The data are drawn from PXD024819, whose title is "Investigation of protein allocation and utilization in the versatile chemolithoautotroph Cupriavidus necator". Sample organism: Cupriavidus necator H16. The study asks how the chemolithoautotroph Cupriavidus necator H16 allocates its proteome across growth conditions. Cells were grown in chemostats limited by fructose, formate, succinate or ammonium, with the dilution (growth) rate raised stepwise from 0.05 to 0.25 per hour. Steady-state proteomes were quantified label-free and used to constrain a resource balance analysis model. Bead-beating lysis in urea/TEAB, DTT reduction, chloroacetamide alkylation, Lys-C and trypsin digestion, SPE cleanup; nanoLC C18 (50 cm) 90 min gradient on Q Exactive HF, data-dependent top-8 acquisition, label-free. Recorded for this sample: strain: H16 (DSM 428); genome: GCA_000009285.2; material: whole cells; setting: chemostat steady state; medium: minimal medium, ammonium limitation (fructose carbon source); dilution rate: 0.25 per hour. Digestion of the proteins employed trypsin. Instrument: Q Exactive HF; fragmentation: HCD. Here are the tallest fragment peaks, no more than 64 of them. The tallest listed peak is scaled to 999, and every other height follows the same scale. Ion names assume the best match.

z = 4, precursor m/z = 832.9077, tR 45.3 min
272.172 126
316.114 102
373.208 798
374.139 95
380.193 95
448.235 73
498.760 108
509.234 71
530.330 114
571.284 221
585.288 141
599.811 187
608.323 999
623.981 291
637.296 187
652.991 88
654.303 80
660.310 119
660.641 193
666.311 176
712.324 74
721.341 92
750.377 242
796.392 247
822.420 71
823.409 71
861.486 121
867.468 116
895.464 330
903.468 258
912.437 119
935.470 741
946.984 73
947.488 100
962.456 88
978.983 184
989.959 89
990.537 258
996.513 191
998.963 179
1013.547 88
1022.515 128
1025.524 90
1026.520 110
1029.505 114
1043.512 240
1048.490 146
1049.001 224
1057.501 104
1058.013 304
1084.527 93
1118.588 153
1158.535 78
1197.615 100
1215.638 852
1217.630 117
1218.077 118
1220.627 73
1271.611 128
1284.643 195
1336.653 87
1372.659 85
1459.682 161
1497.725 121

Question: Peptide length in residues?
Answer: Length: 29 residues.

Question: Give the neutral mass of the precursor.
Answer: 3327.602 Da, i.e. (m/z − 1.00728) × 4.

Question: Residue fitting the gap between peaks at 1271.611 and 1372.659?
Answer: The gap amounts to 101.048; the matching residue is threonine (T) at residue mass 101.048.

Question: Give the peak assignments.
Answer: 316.114: b3 | 373.208: y3 | 374.139: internal PEM(+15.99) | 448.235: b8^2 | 498.760: b9^2 | 571.284: b5 | 585.288: y5 | 623.981: y16^3 | 652.991: y17^3 | 721.341: b13-18^2 | 796.392: b7 | 822.420: y14^2 | 867.468: a8 | 895.464: b8 | 903.468: y16-64^2 | 935.470: y16^2 | 946.984: y17-64^2 | 947.488: y17-64^2 M+1 | 978.983: y17^2 | 996.513: b9 | 1029.505: y18^2 | 1043.512: y27^3 | 1057.501: b19-18^2 | 1058.013: y19^2 | 1084.527: y9 | 1158.535: y20-17^2 | 1197.615: y10 | 1271.611: b11 | 1284.643: y11 | 1372.659: b12 | 1459.682: b13

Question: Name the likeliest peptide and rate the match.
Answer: AEDVRPQVTW(+31.99)GTSPEM(+15.99)VISIEDRVPDPEK (fairly high)

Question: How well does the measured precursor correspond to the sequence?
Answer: From the calculated m/z, 832.9055, an error of +2.6 ppm follows.